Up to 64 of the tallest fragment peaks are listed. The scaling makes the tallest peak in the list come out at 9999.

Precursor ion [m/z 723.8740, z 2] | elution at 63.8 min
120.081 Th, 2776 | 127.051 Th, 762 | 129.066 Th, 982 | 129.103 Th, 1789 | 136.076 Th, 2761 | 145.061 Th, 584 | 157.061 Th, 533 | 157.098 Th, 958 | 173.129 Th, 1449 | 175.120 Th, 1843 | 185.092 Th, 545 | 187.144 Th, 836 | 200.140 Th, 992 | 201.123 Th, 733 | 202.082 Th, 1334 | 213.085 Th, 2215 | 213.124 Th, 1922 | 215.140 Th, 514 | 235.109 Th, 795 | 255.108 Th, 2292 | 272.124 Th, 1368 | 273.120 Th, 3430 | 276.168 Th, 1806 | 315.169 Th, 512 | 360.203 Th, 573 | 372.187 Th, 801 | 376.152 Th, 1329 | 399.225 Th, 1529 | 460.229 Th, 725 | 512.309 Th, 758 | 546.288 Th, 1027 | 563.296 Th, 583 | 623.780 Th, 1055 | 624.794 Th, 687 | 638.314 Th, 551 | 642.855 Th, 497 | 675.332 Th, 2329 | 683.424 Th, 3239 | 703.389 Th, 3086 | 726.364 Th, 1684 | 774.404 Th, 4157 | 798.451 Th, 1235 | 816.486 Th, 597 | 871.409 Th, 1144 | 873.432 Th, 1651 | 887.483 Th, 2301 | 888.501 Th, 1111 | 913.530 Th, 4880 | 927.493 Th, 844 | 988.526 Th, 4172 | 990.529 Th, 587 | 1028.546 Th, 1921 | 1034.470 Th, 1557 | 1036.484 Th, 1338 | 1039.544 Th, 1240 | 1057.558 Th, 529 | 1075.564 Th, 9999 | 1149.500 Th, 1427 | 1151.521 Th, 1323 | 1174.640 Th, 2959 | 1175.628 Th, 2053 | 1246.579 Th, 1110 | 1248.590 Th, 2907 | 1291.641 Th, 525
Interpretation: GSQVSTLVEEIER
Estimated confidence: 99%
Chemical formula: C60H103N17O24
Explained intensity: 36%
Bonds covered: 9 of 12
From protein: DNA, SC012 (AO090012000254, Q2UDA3)
Species: Aspergillus oryzae
Ion assignments: {"175.12": "y(1)", "546.29": "y(4)", "675.33": "y(5)", "774.40": "y(6)", "887.48": "y(7)", "988.53": "y(8)", "1075.56": "y(9)", "1174.64": "y(10)", "145.06": "b(2)", "273.12": "b(3)", "372.19": "b(4)", "1057.56": "y(9)-H2O", "127.05": "b(2)-H2O", "255.11": "b(3)-H2O", "315.17": "SQV internal"}
Probably co-isolated: GVDFTEDPLLQGR, charge 2, m/z 723.86; its peaks: b(2) 157.10, b(3) 272.12, y(3) 360.20, y(6) 683.42, y(7) 798.45, y(8) 927.49, y(9) 1028.55

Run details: The study's record names Lathyrus oleraceus and Aspergillus oryzae RIB40. The study asks how spore inoculum size affects solid-state fermentation of whole yellow pea by Aspergillus oryzae, grown for 7 days. Aqueous extracts of colonized peas from different inoculum sizes were compared by secretome proteomics, alongside enzyme assays, colonization, biomass loss and sporulation. Experimental condition: material: aqueous extract of colonized pea; time: 7 days; medium: whole yellow pea (solid-state fermentation). Proteolytic enzyme: trypsin. The peptides were measured on Orbitrap Exploris 480.